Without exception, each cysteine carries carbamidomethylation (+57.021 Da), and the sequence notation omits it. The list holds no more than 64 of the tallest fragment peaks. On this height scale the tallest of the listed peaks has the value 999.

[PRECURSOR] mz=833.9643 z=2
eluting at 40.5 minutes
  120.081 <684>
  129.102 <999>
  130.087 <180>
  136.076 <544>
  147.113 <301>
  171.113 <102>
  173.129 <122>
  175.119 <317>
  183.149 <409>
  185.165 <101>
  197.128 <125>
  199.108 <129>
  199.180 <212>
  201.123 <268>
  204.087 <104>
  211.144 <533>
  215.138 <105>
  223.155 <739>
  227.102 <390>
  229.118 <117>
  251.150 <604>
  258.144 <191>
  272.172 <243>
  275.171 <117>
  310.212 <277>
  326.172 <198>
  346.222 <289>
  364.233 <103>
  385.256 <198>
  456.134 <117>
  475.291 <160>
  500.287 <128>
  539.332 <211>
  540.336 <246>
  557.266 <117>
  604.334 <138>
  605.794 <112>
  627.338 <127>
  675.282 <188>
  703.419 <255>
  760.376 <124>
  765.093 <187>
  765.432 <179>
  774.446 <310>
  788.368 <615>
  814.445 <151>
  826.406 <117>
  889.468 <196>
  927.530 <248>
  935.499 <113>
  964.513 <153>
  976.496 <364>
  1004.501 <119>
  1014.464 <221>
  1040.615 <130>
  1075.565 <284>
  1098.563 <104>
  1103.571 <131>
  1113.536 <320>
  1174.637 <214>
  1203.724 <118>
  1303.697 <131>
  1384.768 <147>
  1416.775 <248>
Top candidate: HILSLVDDAPLFAQK (99%)
Modified residues: none; Monoisotopic mass: 1665.9090 Da; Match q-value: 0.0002; Protein match: Integrin beta (pdam_00001495, A0A3M6U5J8); Observed mass: 1665.914 Da
Peak identities: 120.081 (imm F), 129.102 (y1-H2O), 130.087 (y1-NH3), 147.113 (y1), 223.155 (a2), 251.150 (b2), 258.144 (y2-NH3), 275.171 (y2), 346.222 (b3-H2O), 364.233 (b3), 703.419 (y6), 765.432 (y14 2+), 774.446 (y7), 889.468 (y8), 964.513 (b9), 1004.501 (y9), 1103.571 (y10), 1174.637 (b11), 1303.697 (y12), 1416.775 (y13)
Probably co-isolated: GHHVDEIPEVPLVVSDGIESLQK/3 at m/z 833.10, with 675.282 (b6), 788.368 (b7), 976.496 (y9), 1014.464 (b9), 1075.565 (y10), 1113.536 (b10), 1384.768 (y13)

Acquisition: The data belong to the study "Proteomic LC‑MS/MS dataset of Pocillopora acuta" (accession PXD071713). Material from Pocillopora acuta was analysed. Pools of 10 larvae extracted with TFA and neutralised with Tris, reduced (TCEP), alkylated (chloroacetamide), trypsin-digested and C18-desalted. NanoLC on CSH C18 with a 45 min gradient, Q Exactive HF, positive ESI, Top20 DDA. Recorded for this sample: material: whole larvae (pool of 10); time: stage 4 settler. Proteolysis was carried out with trypsin. The peptide ions were fragmented by HCD; the mass spectrometer was Q Exactive HF.